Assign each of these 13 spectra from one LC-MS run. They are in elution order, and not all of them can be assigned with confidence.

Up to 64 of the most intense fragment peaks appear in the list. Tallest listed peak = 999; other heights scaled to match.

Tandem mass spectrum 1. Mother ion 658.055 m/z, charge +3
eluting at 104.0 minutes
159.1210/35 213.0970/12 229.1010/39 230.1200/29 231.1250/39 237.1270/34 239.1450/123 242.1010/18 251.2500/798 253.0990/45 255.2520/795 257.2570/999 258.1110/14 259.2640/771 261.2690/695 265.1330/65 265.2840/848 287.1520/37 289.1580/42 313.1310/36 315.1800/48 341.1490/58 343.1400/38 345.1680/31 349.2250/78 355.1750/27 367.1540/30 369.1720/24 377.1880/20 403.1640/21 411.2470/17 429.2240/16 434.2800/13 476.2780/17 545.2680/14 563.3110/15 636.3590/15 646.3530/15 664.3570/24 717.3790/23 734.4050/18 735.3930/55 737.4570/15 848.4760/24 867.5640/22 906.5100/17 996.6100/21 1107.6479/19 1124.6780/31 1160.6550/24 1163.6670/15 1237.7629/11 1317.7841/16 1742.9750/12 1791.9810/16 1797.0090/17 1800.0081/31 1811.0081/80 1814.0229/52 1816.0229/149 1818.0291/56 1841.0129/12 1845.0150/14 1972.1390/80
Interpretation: (+304.21)-GNSTAIQELFK(+304.21)R
P(correct): 90%
Formula: C75[13C]14H148N20[15N]4O25 | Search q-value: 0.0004 | Observed mass: 1971.143 Da
Assignments:
159.1210/35(?) 213.0970/12(?) 229.1010/39(?) 230.1200/29(?) 231.1250/39(?) 237.1270/34(?) 239.1450/123(?) 242.1010/18(?) 251.2500/798(?) 253.0990/45(?) 255.2520/795(?) 257.2570/999(?) 258.1110/14(?) 259.2640/771(?) 261.2690/695(?) 265.1330/65(?) 265.2840/848(?) 287.1520/37(?) 289.1580/42(?) 313.1310/36(?) 315.1800/48(?) 341.1490/58(?) 343.1400/38(?) 345.1680/31(?) 349.2250/78(?) 355.1750/27(?) 367.1540/30(?) 369.1720/24(?) 377.1880/20(?) 403.1640/21(?) 411.2470/17(?) 429.2240/16(?) 434.2800/13(?) 476.2780/17(b2) 545.2680/14(?) 563.3110/15(b3) 636.3590/15(a4) 646.3530/15(b4-H2O) 664.3570/24(b4) 717.3790/23(b5-H2O) 734.4050/18(?) 735.3930/55(b5) 737.4570/15(y3-NH3) 848.4760/24(b6) 867.5640/22(y4) 906.5100/17(?) 996.6100/21(y5) 1107.6479/19(y6-NH3) 1124.6780/31(y6) 1160.6550/24(?) 1163.6670/15(?) 1237.7629/11(y7) 1317.7841/16(?) 1742.9750/12(?) 1791.9810/16(?) 1797.0090/17(?) 1800.0081/31(?) 1811.0081/80(?) 1814.0229/52(?) 1816.0229/149(?) 1818.0291/56(?) 1841.0129/12(?) 1845.0150/14(?) 1972.1390/80(precursor)

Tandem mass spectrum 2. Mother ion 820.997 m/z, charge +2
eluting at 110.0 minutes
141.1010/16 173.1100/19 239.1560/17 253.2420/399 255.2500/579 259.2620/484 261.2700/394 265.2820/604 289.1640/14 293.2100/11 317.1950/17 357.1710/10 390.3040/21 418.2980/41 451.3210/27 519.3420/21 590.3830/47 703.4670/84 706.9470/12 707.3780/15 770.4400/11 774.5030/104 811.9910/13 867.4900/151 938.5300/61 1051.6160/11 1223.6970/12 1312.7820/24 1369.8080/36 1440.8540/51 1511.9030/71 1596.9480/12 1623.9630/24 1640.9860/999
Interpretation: (+304.21)-ITALAPSTMK(+304.21)
P(correct): 90%
Formula: C61[13C]14H131N13[15N]4O20S | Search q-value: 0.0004 | Observed mass: 1639.979 Da
Assignments:
141.1010/16(?) 173.1100/19(?) 239.1560/17(?) 253.2420/399(?) 255.2500/579(?) 259.2620/484(?) 261.2700/394(?) 265.2820/604(?) 289.1640/14(?) 293.2100/11(?) 317.1950/17(?) 357.1710/10(?) 390.3040/21(a1) 418.2980/41(b1) 451.3210/27(y1) 519.3420/21(b2) 590.3830/47(b3) 703.4670/84(b4) 706.9470/12(?) 707.3780/15(?) 770.4400/11(y4) 774.5030/104(b5) 811.9910/13(precursor-H2O²⁺) 867.4900/151(y5) 938.5300/61(y6) 1051.6160/11(y7) 1223.6970/12(y9) 1312.7820/24(?) 1369.8080/36(?) 1440.8540/51(?) 1511.9030/71(?) 1596.9480/12(?) 1623.9630/24(?) 1640.9860/999(precursor)

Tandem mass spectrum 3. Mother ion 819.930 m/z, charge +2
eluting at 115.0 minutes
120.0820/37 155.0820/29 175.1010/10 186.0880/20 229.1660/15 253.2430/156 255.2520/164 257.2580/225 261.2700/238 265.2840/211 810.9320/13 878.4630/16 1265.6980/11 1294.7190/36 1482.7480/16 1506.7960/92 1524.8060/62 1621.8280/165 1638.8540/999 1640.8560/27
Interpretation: (+304.21)-SGPFGQIFRPDN
P(correct): 40%
Other candidates: (+304.21)-SGPFGQLFRPDN [40%]; none of these [20%]
Observed mass: 1637.845 Da
Assignments, taking the likeliest candidate:
120.0820/37(Imm-F) 155.0820/29(?) 175.1010/10(?) 186.0880/20(?) 229.1660/15(?) 253.2430/156(?) 255.2520/164(?) 257.2580/225(?) 261.2700/238(?) 265.2840/211(?) 810.9320/13(precursor-H2O²⁺) 878.4630/16(b6) 1265.6980/11(?) 1294.7190/36(b9) 1482.7480/16(?) 1506.7960/92(b11) 1524.8060/62(?) 1621.8280/165(?) 1638.8540/999(precursor) 1640.8560/27(?)

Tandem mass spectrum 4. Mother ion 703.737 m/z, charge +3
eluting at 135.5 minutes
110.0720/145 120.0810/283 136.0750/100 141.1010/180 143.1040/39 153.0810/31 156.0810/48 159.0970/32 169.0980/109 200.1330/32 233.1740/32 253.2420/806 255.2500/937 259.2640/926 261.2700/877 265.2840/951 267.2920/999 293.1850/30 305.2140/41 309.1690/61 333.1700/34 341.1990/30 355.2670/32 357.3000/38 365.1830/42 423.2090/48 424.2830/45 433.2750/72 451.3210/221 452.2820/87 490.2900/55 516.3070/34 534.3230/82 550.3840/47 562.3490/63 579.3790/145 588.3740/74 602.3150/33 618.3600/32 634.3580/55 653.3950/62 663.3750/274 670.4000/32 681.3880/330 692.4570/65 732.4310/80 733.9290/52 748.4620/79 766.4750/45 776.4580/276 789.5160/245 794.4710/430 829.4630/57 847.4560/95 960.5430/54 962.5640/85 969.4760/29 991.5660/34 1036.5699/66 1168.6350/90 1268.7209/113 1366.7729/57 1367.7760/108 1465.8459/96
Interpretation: (+304.21)-FPNLPYLIDGSHK(+304.21)
P(correct): 98%
Formula: C87[13C]14H155N19[15N]4O25 | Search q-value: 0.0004 | Observed mass: 2108.189 Da
Assignments:
110.0720/145(Imm-H) 120.0810/283(Imm-F) 136.0750/100(Imm-Y) 141.1010/180(?) 143.1040/39(?) 153.0810/31(?) 156.0810/48(?) 159.0970/32(?) 169.0980/109(?) 200.1330/32(?) 233.1740/32(?) 253.2420/806(?) 255.2500/937(?) 259.2640/926(?) 261.2700/877(?) 265.2840/951(?) 267.2920/999(?) 293.1850/30(?) 305.2140/41(cleaved tag) 309.1690/61(?) 333.1700/34(?) 341.1990/30(?) 355.2670/32(?) 357.3000/38(?) 365.1830/42(?) 423.2090/48(?) 424.2830/45(a1) 433.2750/72(?) 451.3210/221(y1) 452.2820/87(b1) 490.2900/55(?) 516.3070/34(?) 534.3230/82(?) 550.3840/47(?) 562.3490/63(?) 579.3790/145(?) 588.3740/74(y2) 602.3150/33(?) 618.3600/32(?) 634.3580/55(?) 653.3950/62(?) 663.3750/274(b3) 670.4000/32(?) 681.3880/330(?) 692.4570/65(?) 732.4310/80(y4) 733.9290/52(?) 748.4620/79(a4) 766.4750/45(?) 776.4580/276(b4) 789.5160/245(?) 794.4710/430(?) 829.4630/57(y12²⁺) 847.4560/95(y5) 960.5430/54(y6) 962.5640/85(?) 969.4760/29(?) 991.5660/34(?) 1036.5699/66(b6) 1168.6350/90(?) 1268.7209/113(?) 1366.7729/57(?) 1367.7760/108(?) 1465.8459/96(?)

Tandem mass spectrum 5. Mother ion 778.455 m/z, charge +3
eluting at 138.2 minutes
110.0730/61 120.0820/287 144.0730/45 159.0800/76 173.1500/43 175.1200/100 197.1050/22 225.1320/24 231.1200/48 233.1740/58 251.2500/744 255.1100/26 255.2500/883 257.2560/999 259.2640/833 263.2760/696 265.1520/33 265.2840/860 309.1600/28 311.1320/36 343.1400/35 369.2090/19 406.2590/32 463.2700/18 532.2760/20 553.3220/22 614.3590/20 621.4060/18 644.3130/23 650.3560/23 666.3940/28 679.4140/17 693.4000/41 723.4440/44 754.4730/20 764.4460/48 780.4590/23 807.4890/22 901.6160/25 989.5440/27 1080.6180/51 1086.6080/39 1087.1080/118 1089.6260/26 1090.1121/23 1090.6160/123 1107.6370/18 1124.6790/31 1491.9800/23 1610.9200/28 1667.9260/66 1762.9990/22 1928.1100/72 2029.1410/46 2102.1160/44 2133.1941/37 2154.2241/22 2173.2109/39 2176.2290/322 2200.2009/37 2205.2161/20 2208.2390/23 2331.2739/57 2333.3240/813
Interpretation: (+304.21)-TFIGNSTAIQELFK(+304.21)R
P(correct): 55%
Other candidates: none of these [45%]
Observed mass: 2332.343 Da
Assignments:
110.0730/61(?) 120.0820/287(Imm-F) 144.0730/45(?) 159.0800/76(?) 173.1500/43(?) 175.1200/100(y1) 197.1050/22(?) 225.1320/24(?) 231.1200/48(?) 233.1740/58(?) 251.2500/744(?) 255.1100/26(?) 255.2500/883(?) 257.2560/999(?) 259.2640/833(?) 263.2760/696(?) 265.1520/33(?) 265.2840/860(?) 309.1600/28(?) 311.1320/36(?) 343.1400/35(?) 369.2090/19(?) 406.2590/32(b1) 463.2700/18(?) 532.2760/20(?) 553.3220/22(b2) 614.3590/20(?) 621.4060/18(?) 644.3130/23(?) 650.3560/23(?) 666.3940/28(?) 679.4140/17(?) 693.4000/41(?) 723.4440/44(b4) 754.4730/20(?) 764.4460/48(?) 780.4590/23(?) 807.4890/22(?) 901.6160/25(?) 989.5440/27(?) 1080.6180/51(?) 1086.6080/39(?) 1087.1080/118(?) 1089.6260/26(?) 1090.1121/23(?) 1090.6160/123(?) 1107.6370/18(y6-NH3) 1124.6790/31(y6) 1491.9800/23(?) 1610.9200/28(y11) 1667.9260/66(y12) 1762.9990/22(y13-H2O) 1928.1100/72(y14) 2029.1410/46(?) 2102.1160/44(?) 2133.1941/37(?) 2154.2241/22(?) 2173.2109/39(?) 2176.2290/322(?) 2200.2009/37(?) 2205.2161/20(?) 2208.2390/23(?) 2331.2739/57(?) 2333.3240/813(?)

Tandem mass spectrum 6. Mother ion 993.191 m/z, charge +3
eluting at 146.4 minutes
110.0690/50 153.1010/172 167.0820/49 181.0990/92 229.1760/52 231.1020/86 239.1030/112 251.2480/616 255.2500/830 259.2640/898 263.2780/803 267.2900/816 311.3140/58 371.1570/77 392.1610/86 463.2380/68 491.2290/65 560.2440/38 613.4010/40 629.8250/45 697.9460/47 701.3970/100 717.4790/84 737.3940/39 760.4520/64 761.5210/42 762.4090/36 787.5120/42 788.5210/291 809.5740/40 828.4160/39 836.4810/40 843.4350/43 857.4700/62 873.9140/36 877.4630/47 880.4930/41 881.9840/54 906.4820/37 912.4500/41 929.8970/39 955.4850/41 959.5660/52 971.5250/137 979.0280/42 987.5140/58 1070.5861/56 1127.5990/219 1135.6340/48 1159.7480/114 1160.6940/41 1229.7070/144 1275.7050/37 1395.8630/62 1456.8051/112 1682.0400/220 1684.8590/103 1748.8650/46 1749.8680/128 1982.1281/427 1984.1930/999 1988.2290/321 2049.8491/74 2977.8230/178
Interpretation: (+304.21)-VIISAPSADAPM(+15.99)FVMGVNQDK(+304.21)Y
P(correct): 75%
Other candidates: (+304.21)-VIISAPSADAPMFVM(+15.99)GVNQDK(+304.21)Y [15%]; none of these [10%]
Observed mass: 2976.551 Da
Assignments, taking the likeliest candidate:
110.0690/50(?) 153.1010/172(?) 167.0820/49(?) 181.0990/92(?) 229.1760/52(?) 231.1020/86(?) 239.1030/112(?) 251.2480/616(?) 255.2500/830(?) 259.2640/898(?) 263.2780/803(?) 267.2900/816(?) 311.3140/58(?) 371.1570/77(?) 392.1610/86(?) 463.2380/68(?) 491.2290/65(?) 560.2440/38(?) 613.4010/40(?) 629.8250/45(y8²⁺) 697.9460/47(?) 701.3970/100(?) 717.4790/84(b4) 737.3940/39(?) 760.4520/64(?) 761.5210/42(?) 762.4090/36(?) 787.5120/42(?) 788.5210/291(b5) 809.5740/40(?) 828.4160/39(?) 836.4810/40(?) 843.4350/43(?) 857.4700/62(y4) 873.9140/36(?) 877.4630/47(?) 880.4930/41(?) 881.9840/54(?) 906.4820/37(?) 912.4500/41(?) 929.8970/39(?) 955.4850/41(?) 959.5660/52(?) 971.5250/137(y5) 979.0280/42(?) 987.5140/58(precursor-NH3³⁺) 1070.5861/56(y6) 1127.5990/219(y7) 1135.6340/48(?) 1159.7480/114(?) 1160.6940/41(?) 1229.7070/144(b10) 1275.7050/37(?) 1395.8630/62(?) 1456.8051/112(?) 1682.0400/220(?) 1684.8590/103(y12-CH4SO) 1748.8650/46(y12) 1749.8680/128(?) 1982.1281/427(?) 1984.1930/999(?) 1988.2290/321(?) 2049.8491/74(?) 2977.8230/178(?)

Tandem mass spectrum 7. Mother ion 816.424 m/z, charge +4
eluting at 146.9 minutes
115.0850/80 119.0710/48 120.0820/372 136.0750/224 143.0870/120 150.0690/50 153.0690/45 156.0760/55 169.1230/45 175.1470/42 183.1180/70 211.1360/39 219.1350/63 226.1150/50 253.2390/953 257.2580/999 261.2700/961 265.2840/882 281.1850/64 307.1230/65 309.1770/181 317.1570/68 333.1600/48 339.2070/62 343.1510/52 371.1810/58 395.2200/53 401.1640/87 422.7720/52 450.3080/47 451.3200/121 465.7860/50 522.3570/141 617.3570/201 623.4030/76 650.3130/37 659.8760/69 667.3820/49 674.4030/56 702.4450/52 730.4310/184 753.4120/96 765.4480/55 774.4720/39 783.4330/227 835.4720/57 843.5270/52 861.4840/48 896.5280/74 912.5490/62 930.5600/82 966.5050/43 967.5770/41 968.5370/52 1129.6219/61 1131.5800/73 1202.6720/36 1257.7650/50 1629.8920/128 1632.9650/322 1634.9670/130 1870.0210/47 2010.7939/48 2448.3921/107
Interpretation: (+304.21)-TGPGILSMANAGPNTNGSQFFIC(+57.02)TAK(+304.21)
P(correct): 90%
Formula: C130[13C]14H230N34[15N]4O43S2 | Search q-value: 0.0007 | Observed mass: 3261.667 Da
Assignments:
115.0850/80(?) 119.0710/48(?) 120.0820/372(Imm-F) 136.0750/224(?) 143.0870/120(?) 150.0690/50(?) 153.0690/45(?) 156.0760/55(?) 169.1230/45(?) 175.1470/42(?) 183.1180/70(?) 211.1360/39(?) 219.1350/63(?) 226.1150/50(?) 253.2390/953(?) 257.2580/999(?) 261.2700/961(?) 265.2840/882(?) 281.1850/64(?) 307.1230/65(?) 309.1770/181(?) 317.1570/68(?) 333.1600/48(?) 339.2070/62(?) 343.1510/52(?) 371.1810/58(?) 395.2200/53(?) 401.1640/87(?) 422.7720/52(?) 450.3080/47(?) 451.3200/121(y1) 465.7860/50(?) 522.3570/141(y2) 617.3570/201(b4) 623.4030/76(y3) 650.3130/37(?) 659.8760/69(?) 667.3820/49(?) 674.4030/56(?) 702.4450/52(a5) 730.4310/184(b5) 753.4120/96(?) 765.4480/55(?) 774.4720/39(?) 783.4330/227(y4) 835.4720/57(?) 843.5270/52(b6) 861.4840/48(?) 896.5280/74(y5) 912.5490/62(b7-H2O) 930.5600/82(b7) 966.5050/43(?) 967.5770/41(?) 968.5370/52(?) 1129.6219/61(?) 1131.5800/73(?) 1202.6720/36(?) 1257.7650/50(?) 1629.8920/128(?) 1632.9650/322(?) 1634.9670/130(?) 1870.0210/47(?) 2010.7939/48(?) 2448.3921/107(?)

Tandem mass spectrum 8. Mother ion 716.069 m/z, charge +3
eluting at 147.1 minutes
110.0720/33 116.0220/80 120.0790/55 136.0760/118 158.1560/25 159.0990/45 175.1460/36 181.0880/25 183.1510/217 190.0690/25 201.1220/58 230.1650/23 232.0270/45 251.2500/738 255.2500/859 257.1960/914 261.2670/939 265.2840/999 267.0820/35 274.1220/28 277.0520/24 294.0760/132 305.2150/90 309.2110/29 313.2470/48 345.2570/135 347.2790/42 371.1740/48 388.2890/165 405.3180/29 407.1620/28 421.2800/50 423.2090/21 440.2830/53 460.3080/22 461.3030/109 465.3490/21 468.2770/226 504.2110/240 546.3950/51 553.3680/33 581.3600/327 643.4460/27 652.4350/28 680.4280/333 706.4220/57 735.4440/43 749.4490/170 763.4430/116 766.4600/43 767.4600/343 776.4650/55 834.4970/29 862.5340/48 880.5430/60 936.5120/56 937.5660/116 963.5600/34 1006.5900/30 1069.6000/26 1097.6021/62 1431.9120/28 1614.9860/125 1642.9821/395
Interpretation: (+304.21)-YLVSLGC(+57.02)IK(+304.21)PLC(+57.02)D
P(correct): 99%
Formula: C84[13C]14H162N18[15N]4O26S2 | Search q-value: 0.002 | Organism: Cricetulus griseus | Observed mass: 2145.185 Da
Assignments:
110.0720/33(?) 116.0220/80(?) 120.0790/55(?) 136.0760/118(Imm-Y) 158.1560/25(?) 159.0990/45(?) 175.1460/36(?) 181.0880/25(?) 183.1510/217(?) 190.0690/25(?) 201.1220/58(?) 230.1650/23(?) 232.0270/45(?) 251.2500/738(?) 255.2500/859(?) 257.1960/914(?) 261.2670/939(?) 265.2840/999(?) 267.0820/35(?) 274.1220/28(?) 277.0520/24(?) 294.0760/132(y2) 305.2150/90(cleaved tag) 309.2110/29(?) 313.2470/48(?) 345.2570/135(?) 347.2790/42(?) 371.1740/48(internal PLC(+57.02)) 388.2890/165(?) 405.3180/29(?) 407.1620/28(y3) 421.2800/50(?) 423.2090/21(?) 440.2830/53(a1) 460.3080/22(?) 461.3030/109(?) 465.3490/21(?) 468.2770/226(b1) 504.2110/240(y4) 546.3950/51(?) 553.3680/33(a2) 581.3600/327(b2) 643.4460/27(internal IK(+304.21)P) 652.4350/28(a3) 680.4280/333(b3) 706.4220/57(internal C(+57.02)IK(+304.21)) 735.4440/43(?) 749.4490/170(b4-H2O) 763.4430/116(internal GC(+57.02)IK(+304.21)) 766.4600/43(?) 767.4600/343(b4) 776.4650/55(?) 834.4970/29(?) 862.5340/48(b5-H2O) 880.5430/60(b5) 936.5120/56(y5) 937.5660/116(b6) 963.5600/34(?) 1006.5900/30(?) 1069.6000/26(a7) 1097.6021/62(b7) 1431.9120/28(?) 1614.9860/125(a9) 1642.9821/395(b9)

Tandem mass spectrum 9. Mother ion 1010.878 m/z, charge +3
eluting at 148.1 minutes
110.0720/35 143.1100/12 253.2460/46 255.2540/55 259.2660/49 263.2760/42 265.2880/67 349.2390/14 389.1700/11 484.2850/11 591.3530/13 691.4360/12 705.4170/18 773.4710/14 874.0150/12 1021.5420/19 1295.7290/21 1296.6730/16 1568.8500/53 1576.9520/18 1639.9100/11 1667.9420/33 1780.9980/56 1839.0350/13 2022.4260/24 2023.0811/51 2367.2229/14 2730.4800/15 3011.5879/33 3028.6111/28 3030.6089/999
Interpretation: (+304.21)-NLLQHGITNLC(+57.02)VIGGDGSLTGANVFR
P(correct): 90%
Formula: C125[13C]7H217N37[15N]2O40S | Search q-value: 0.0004 | Observed mass: 3029.612 Da
Assignments:
110.0720/35(Imm-H) 143.1100/12(?) 253.2460/46(?) 255.2540/55(?) 259.2660/49(?) 263.2760/42(?) 265.2880/67(?) 349.2390/14(?) 389.1700/11(?) 484.2850/11(b6²⁺) 591.3530/13(b8²⁺) 691.4360/12(?) 705.4170/18(?) 773.4710/14(b4) 874.0150/12(?) 1021.5420/19(y10) 1295.7290/21(b9) 1296.6730/16(b23-H2O²⁺) 1568.8500/53(b11) 1576.9520/18(?) 1639.9100/11(?) 1667.9420/33(b12) 1780.9980/56(b13) 1839.0350/13(?) 2022.4260/24(?) 2023.0811/51(?) 2367.2229/14(?) 2730.4800/15(?) 3011.5879/33(?) 3028.6111/28(?) 3030.6089/999(precursor)

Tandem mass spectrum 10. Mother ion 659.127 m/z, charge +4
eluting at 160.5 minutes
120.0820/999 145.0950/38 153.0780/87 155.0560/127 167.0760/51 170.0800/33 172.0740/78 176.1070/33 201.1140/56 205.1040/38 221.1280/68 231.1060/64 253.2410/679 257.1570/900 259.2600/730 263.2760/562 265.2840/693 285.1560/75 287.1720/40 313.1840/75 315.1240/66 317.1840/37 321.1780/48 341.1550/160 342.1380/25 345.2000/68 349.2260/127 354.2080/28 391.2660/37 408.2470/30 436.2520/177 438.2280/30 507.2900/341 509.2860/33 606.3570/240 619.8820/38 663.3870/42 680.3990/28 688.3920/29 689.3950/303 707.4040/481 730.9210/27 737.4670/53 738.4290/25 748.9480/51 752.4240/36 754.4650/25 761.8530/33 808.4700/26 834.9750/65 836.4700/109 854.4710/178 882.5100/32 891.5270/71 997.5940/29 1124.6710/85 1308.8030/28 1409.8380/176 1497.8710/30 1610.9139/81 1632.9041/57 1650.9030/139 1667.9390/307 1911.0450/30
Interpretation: unassigned
Observed mass: 2632.479 Da

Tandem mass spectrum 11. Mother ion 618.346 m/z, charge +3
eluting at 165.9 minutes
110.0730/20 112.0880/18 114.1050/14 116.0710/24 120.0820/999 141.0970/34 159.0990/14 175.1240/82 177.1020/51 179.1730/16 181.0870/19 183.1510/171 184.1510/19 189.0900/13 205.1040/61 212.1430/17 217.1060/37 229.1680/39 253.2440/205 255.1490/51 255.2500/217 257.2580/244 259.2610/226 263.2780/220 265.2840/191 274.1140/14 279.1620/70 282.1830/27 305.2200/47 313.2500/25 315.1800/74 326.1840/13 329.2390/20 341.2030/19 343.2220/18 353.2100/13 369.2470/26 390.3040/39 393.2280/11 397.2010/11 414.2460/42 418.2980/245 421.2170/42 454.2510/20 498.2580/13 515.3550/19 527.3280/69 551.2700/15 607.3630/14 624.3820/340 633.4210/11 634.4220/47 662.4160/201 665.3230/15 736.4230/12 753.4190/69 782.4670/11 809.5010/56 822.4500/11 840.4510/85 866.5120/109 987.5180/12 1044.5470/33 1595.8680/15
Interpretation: (+304.21)-LPFFGFSEPLAAPR
P(correct): 99%
Formula: C84[13C]7H134N18[15N]2O21 | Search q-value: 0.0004 | Organism: Cricetulus griseus | Observed mass: 1852.016 Da
Assignments:
110.0730/20(?) 112.0880/18(Imm-R-NH3) 114.1050/14(?) 116.0710/24(?) 120.0820/999(Imm-F) 141.0970/34(?) 159.0990/14(?) 175.1240/82(?) 177.1020/51(?) 179.1730/16(?) 181.0870/19(?) 183.1510/171(?) 184.1510/19(?) 189.0900/13(?) 205.1040/61(?) 212.1430/17(?) 217.1060/37(?) 229.1680/39(?) 253.2440/205(?) 255.1490/51(y2-NH3) 255.2500/217(?) 257.2580/244(?) 259.2610/226(?) 263.2780/220(?) 265.2840/191(?) 274.1140/14(?) 279.1620/70(?) 282.1830/27(internal PLA) 305.2200/47(?) 313.2500/25(?) 315.1800/74(?) 326.1840/13(y3-NH3) 329.2390/20(?) 341.2030/19(?) 343.2220/18(?) 353.2100/13(?) 369.2470/26(?) 390.3040/39(a1) 393.2280/11(?) 397.2010/11(?) 414.2460/42(y4) 418.2980/245(b1) 421.2170/42(?) 454.2510/20(?) 498.2580/13(?) 515.3550/19(b2) 527.3280/69(y5) 551.2700/15(?) 607.3630/14(y6-NH3) 624.3820/340(y6) 633.4210/11(?) 634.4220/47(a3) 662.4160/201(b3) 665.3230/15(?) 736.4230/12(?) 753.4190/69(y7) 782.4670/11(?) 809.5010/56(b4) 822.4500/11(y8-H2O) 840.4510/85(y8) 866.5120/109(b5) 987.5180/12(y9) 1044.5470/33(y10) 1595.8680/15(?)

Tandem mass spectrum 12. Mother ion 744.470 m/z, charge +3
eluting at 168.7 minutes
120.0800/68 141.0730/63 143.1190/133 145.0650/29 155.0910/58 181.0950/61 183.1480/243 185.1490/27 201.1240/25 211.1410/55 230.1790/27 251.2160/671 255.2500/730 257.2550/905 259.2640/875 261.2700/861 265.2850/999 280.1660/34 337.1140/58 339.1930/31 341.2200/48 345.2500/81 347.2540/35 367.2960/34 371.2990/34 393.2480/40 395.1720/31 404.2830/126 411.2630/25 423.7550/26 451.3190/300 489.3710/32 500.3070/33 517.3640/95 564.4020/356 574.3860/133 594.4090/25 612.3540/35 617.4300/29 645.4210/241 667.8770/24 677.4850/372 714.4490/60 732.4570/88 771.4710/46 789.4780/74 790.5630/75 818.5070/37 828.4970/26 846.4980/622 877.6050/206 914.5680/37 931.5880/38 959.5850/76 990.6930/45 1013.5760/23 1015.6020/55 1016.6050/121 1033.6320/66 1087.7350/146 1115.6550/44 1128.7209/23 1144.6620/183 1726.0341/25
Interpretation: (+304.21)-VLGASGGIGQPLSLLLK(+304.21)
P(correct): 99%
Formula: C90[13C]14H181N21[15N]4O27 | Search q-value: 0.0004 | Observed mass: 2230.388 Da
Assignments:
120.0800/68(?) 141.0730/63(?) 143.1190/133(?) 145.0650/29(?) 155.0910/58(?) 181.0950/61(?) 183.1480/243(?) 185.1490/27(?) 201.1240/25(?) 211.1410/55(?) 230.1790/27(?) 251.2160/671(?) 255.2500/730(?) 257.2550/905(?) 259.2640/875(?) 261.2700/861(?) 265.2850/999(?) 280.1660/34(?) 337.1140/58(?) 339.1930/31(?) 341.2200/48(?) 345.2500/81(?) 347.2540/35(?) 367.2960/34(?) 371.2990/34(?) 393.2480/40(?) 395.1720/31(?) 404.2830/126(b1) 411.2630/25(?) 423.7550/26(?) 451.3190/300(y1) 489.3710/32(a2) 500.3070/33(?) 517.3640/95(b2) 564.4020/356(y2) 574.3860/133(b3) 594.4090/25(?) 612.3540/35(?) 617.4300/29(a4) 645.4210/241(b4) 667.8770/24(?) 677.4850/372(y3) 714.4490/60(b5-H2O) 732.4570/88(b5) 771.4710/46(b6-H2O) 789.4780/74(b6) 790.5630/75(y4) 818.5070/37(a7) 828.4970/26(b7-H2O) 846.4980/622(b7) 877.6050/206(y5) 914.5680/37(y16²⁺) 931.5880/38(a8) 959.5850/76(b8) 990.6930/45(y6) 1013.5760/23(?) 1015.6020/55(?) 1016.6050/121(b9) 1033.6320/66(?) 1087.7350/146(y7) 1115.6550/44(?) 1128.7209/23(?) 1144.6620/183(b10) 1726.0341/25(?)

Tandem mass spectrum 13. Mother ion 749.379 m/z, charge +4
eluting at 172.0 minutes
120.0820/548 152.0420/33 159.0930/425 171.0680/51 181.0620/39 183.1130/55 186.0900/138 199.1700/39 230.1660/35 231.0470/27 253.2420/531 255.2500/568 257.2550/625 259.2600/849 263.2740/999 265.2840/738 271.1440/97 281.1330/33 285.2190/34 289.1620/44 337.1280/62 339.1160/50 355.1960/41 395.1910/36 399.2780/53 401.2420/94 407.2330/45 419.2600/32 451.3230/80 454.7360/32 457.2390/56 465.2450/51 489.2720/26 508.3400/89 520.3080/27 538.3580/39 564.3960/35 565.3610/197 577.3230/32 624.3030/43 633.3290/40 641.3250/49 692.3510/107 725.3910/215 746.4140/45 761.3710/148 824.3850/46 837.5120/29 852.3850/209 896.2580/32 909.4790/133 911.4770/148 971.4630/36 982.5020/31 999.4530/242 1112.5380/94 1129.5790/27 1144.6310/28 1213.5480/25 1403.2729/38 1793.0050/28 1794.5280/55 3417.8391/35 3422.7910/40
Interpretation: (+304.21)-NTGDC(+57.02)FILDLGQNIFAWC(+57.02)GGK(+304.21)
P(correct): 99%
Formula: C121[13C]14H206N30[15N]4O38S2 | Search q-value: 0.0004 | Observed mass: 2993.487 Da
Assignments:
120.0820/548(Imm-F) 152.0420/33(?) 159.0930/425(Imm-W) 171.0680/51(?) 181.0620/39(?) 183.1130/55(?) 186.0900/138(?) 199.1700/39(?) 230.1660/35(?) 231.0470/27(?) 253.2420/531(?) 255.2500/568(?) 257.2550/625(?) 259.2600/849(?) 263.2740/999(?) 265.2840/738(?) 271.1440/97(?) 281.1330/33(?) 285.2190/34(?) 289.1620/44(?) 337.1280/62(?) 339.1160/50(?) 355.1960/41(?) 395.1910/36(?) 399.2780/53(?) 401.2420/94(?) 407.2330/45(?) 419.2600/32(b1) 451.3230/80(y1) 454.7360/32(?) 457.2390/56(?) 465.2450/51(?) 489.2720/26(internal FILD) 508.3400/89(y2) 520.3080/27(b2) 538.3580/39(?) 564.3960/35(?) 565.3610/197(y3) 577.3230/32(b3) 624.3030/43(?) 633.3290/40(?) 641.3250/49(?) 692.3510/107(b4) 725.3910/215(y4) 746.4140/45(?) 761.3710/148(?) 824.3850/46(a5) 837.5120/29(?) 852.3850/209(b5) 896.2580/32(?) 909.4790/133(?) 911.4770/148(y5) 971.4630/36(a6) 982.5020/31(y6) 999.4530/242(b6) 1112.5380/94(b7) 1129.5790/27(y7) 1144.6310/28(?) 1213.5480/25(?) 1403.2729/38(?) 1793.0050/28(?) 1794.5280/55(?) 3417.8391/35(?) 3422.7910/40(?)

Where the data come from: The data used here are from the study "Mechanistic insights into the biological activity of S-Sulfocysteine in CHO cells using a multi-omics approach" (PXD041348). This sample is of Cricetulus griseus origin. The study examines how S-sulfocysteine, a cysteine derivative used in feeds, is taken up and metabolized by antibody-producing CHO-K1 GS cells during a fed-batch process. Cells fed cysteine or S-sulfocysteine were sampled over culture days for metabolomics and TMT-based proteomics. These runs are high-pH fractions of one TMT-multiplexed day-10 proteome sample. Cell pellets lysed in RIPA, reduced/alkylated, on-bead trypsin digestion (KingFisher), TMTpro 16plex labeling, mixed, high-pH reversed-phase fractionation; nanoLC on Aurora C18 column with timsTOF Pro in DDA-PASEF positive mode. Sample details: run type: fraction series; strain: CHO-K1 GS; material: cells; extract: tryptic peptides, high pH reversed-phase fraction; fraction: fraction 4. The protein sample was treated with trypsin for digestion. Spectra from timsTOF Pro.